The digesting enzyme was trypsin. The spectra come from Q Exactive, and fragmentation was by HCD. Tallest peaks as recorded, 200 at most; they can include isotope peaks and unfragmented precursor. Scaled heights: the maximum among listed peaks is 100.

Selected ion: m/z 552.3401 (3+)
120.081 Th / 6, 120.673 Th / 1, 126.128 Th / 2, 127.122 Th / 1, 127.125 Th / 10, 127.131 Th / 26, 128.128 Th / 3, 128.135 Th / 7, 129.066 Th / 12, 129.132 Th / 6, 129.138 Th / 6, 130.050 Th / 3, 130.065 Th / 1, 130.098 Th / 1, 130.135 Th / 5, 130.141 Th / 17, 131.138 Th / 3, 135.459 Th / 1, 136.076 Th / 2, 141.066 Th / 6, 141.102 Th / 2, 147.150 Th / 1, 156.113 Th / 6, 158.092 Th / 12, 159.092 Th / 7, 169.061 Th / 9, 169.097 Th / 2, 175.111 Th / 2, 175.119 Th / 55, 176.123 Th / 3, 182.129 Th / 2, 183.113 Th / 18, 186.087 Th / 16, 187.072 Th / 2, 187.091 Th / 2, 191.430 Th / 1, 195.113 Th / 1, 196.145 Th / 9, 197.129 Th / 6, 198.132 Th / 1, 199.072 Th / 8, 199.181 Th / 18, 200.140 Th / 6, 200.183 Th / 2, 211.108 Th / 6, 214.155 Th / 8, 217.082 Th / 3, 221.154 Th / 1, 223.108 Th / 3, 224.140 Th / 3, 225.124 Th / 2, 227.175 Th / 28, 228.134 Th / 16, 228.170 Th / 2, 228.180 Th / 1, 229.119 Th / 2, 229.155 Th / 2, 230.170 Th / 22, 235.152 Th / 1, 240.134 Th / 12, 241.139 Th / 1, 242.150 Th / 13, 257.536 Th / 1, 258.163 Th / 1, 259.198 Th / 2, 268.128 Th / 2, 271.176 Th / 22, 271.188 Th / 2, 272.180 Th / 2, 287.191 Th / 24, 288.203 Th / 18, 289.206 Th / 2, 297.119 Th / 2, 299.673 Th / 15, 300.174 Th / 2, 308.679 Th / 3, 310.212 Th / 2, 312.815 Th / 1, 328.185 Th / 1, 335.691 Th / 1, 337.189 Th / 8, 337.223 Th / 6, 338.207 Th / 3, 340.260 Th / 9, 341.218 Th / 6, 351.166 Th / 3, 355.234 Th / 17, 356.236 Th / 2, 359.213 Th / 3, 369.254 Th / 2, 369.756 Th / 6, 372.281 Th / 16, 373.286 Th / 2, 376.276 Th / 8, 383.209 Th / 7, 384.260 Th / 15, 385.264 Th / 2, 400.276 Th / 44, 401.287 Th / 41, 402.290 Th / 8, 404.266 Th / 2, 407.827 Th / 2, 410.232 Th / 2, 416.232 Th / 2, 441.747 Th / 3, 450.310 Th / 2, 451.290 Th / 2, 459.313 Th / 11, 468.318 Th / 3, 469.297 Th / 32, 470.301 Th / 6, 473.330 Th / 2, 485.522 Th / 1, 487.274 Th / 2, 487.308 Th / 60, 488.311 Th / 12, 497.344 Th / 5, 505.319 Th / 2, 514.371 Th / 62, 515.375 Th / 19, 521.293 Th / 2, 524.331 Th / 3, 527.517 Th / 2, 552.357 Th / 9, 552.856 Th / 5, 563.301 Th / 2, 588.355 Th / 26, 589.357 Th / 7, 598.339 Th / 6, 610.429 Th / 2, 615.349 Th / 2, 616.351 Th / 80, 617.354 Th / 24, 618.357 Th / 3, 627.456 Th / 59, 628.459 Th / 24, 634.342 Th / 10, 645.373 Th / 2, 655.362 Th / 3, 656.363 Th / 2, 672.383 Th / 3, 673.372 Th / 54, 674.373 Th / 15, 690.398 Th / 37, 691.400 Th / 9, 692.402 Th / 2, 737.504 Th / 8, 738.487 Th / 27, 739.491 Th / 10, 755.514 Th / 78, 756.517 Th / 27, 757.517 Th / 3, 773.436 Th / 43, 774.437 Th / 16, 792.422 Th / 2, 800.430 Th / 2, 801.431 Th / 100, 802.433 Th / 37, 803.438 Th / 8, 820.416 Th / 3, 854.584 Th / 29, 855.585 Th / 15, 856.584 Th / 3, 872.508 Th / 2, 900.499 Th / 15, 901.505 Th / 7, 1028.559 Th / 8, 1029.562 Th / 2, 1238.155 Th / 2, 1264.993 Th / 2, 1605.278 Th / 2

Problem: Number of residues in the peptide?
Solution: Peptide length = 13 residues.

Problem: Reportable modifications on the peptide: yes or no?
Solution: Yes. The peptide carries the following: a TMT 6/10/11-plex tag on the N-terminus.

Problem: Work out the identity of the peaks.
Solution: 801.431 -> b_6; 616.351 -> b_4; 755.514 -> y_6; 514.371 -> y_4; 487.308 -> b_3; 627.456 -> y_5; 175.119 -> y_1; 673.372 -> b_5; 400.276 -> b_2; 773.436 -> a_6; 401.287 -> y_3; 802.433 -> b_6+i; 469.297 -> b_3-H2O; 854.584 -> y_7; 227.175 -> internal LL; 756.517 -> y_6+i; 738.487 -> y_6-NH3; 588.355 -> a_4; 127.131 -> tag reporter; 628.459 -> y_5+i; 617.354 -> b_4+i; 287.191 -> b_1; 230.170 -> cleaved tag; 271.176 -> y_2-NH3; 515.375 -> y_4+i; 288.203 -> y_2; 199.181 -> internal LL-CO; 355.234 -> internal QLL; 130.141 -> tag reporter; 186.087 -> internal GQ; 372.281 -> a_2; 774.437 -> a_6+i; 228.134 -> internal QV; 900.499 -> b_7; 674.373 -> b_5+i; 384.260 -> y_3-NH3; 855.585 -> y_7+i; 242.150 -> internal QL; 158.092 -> y_1-NH3; 488.311 -> b_3+i; 459.313 -> a_3; 127.125 -> tag reporter; 739.491 -> y_6-NH3+i; 169.061 -> internal EG-H2O; 340.260 -> internal LLL; 199.072 -> internal SE-H2O; 1028.559 -> b_8; 803.438 -> b_6+2i; 214.155 -> internal QL-CO; 402.290 -> y_3+i; 901.505 -> b_7+i; 589.357 -> a_4+i; 128.135 -> tag reporter; 598.339 -> b_4-H2O; 341.218 -> internal VQL; 470.301 -> b_3-H2O+i; 129.132 -> tag reporter; 200.140 -> internal QV-CO; 129.138 -> tag reporter; 497.344 -> y_4-NH3; 130.135 -> tag reporter; 131.138 -> tag reporter; 757.517 -> y_6+2i; 618.357 -> b_4+2i; 856.584 -> y_7+2i; 176.123 -> y_1+i; 128.128 -> tag reporter; 468.318 -> internal QLLL; 217.082 -> internal SE; 655.362 -> b_5-H2O; 126.128 -> tag reporter; 272.180 -> y_2-NH3+i; 872.508 -> a_7; 1029.562 -> b_8+i; 356.236 -> internal QLL+i; 200.183 -> internal LL-CO+i; 610.429 -> y_5-NH3; 373.286 -> a_2+i; 259.198 -> a_1; 645.373 -> a_5; 656.363 -> b_5-H2O+i; 289.206 -> y_2+i; 385.264 -> y_3-NH3+i; 187.072 -> internal EG; 187.091 -> internal GQ+i; 228.180 -> internal LL+i; 127.122 -> tag reporter

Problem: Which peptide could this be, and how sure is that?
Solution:
- [TMT6plex]-GLSEGQVQLLLLR (confident, 99%)

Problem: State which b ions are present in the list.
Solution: b1, b2, b3, b4, b5, b6, b7 and b8.

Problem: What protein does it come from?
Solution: Brefeldin A-inhibited guanine nucleotide-exchange protein 3 (ARFGEF3, Q5TH69), residues 445 to 457.